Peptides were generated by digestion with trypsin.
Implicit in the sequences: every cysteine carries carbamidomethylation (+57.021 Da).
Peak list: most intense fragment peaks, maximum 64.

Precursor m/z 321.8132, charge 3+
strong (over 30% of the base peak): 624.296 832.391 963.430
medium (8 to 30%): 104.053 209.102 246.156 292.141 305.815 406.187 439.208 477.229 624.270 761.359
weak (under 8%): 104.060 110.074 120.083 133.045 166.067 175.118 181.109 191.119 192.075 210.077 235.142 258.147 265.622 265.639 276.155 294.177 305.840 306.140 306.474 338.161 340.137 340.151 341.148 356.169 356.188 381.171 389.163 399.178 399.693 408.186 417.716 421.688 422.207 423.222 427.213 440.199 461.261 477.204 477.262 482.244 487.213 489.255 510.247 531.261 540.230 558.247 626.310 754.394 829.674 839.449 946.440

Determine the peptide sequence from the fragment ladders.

The uncharged mass of the precursor at m/z 321.8132 (3+) is 962.418 Da.

Reading the y ions from the C-terminus, with water plus a proton (19.018) as the start:
y1 175.118: +156.100 = R
y2 246.156: +71.038 = A
y3 406.187: +160.031 = C(+57.02)
y4 477.229: +71.042 = A
y5 624.296: +147.067 = F
y6 761.359: +137.063 = H
y7 832.391: +71.032 = A
What is left from the last y ion to MH+: 131.03 = M

Take a proton (1.007) as the start and read the b series from the N-terminus:
b ion 340.137: +339.130 = a gap, left open
b ion 487.213: +147.076 = F
b ion 558.247: +71.034 = A
From the final b ion to the full peptide (MH+, water subtracted): 387.17 = a gap, left open

MAHFACAR matches; calculated mass 962.421 Da.

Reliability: secure
Matched peaks: imm. M = 104.053, imm. H = 110.074, imm. F = 120.083, y1+ = 175.118, AH-CO internal = 181.109, AH internal = 209.102, y2+ = 246.156, b3+ = 340.137, AHF internal = 356.169, y3-NH3+ = 389.163, y3+ = 406.187, y7-NH3++ = 408.186, y4+ = 477.229, b4+ = 487.213, b5-H2O+ = 540.230, b5+ = 558.247, y5+ = 624.296, y6+ = 761.359, y7+ = 832.391, p+ = 963.430